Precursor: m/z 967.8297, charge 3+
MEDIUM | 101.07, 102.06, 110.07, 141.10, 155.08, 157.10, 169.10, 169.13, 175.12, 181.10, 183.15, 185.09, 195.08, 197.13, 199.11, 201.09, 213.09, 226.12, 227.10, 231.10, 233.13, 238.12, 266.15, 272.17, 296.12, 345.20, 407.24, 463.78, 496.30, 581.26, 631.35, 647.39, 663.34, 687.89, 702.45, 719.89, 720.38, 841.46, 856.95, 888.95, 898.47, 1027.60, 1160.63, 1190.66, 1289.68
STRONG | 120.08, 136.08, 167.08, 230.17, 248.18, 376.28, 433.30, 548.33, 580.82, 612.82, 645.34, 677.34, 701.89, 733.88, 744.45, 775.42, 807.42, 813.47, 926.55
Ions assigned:
| m/z | ion |
|---|---|
| 102.06 | Imm-E |
| 120.08 | Imm-F |
| 136.08 | Imm-Y |
| 169.13 | int(PV-CO) |
| 197.13 | int(PV) |
| 230.17 | intact tag |
| 266.15 | y3-NH3++ |
| 345.20 | b1 |
| 376.28 | y1 |
| 407.24 | y6-H3PO4++ |
| 433.30 | y2 |
| 463.78 | y7-H3PO4++ |
| 548.33 | y3 |
| 612.82 | b6++ |
| 647.39 | y4 |
| 677.34 | b7++ |
| 702.45 | b2 |
| 733.88 | b8++ |
| 744.45 | y5 |
| 807.42 | b9++ |
| 813.47 | y6-H3PO4 |
| 888.95 | b10++ |
| 926.55 | y7-H3PO4 |
| 1027.60 | y8-H3PO4 |
| 1160.63 | b6-CH4SO |
| 1190.66 | y9-H3PO4 |
| 1289.68 | b7-CH4SO |
Best hit: [TMT6plex]-DK[TMT6plex]PM[Oxidation]YDEIFYTLS[Phospho]PVDGK[TMT6plex] - 99%
Modifications: a TMT 6/10/11-plex tag on the N-terminus, a TMT 6/10/11-plex tag on K2, oxidation on M4, phosphorylation on S13 and a TMT 6/10/11-plex tag on K18
Formula: C121[13C]12H205N23[15N]3O41PS
Share of listed intensity explained: 55%
Protein match: EH domain-containing protein 3 (Ehd3, Q9QXY6)
Residues: 444-461
Measured neutral mass: 2900.467 Da

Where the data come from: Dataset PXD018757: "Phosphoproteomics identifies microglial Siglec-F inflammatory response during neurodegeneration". Sample from Mus musculus. Sample conditions: method: TMT labelled, phosphopeptide enrichment, LC-MS/MS. The peptides result from digestion with trypsin. Fragmentation was carried out by HCD.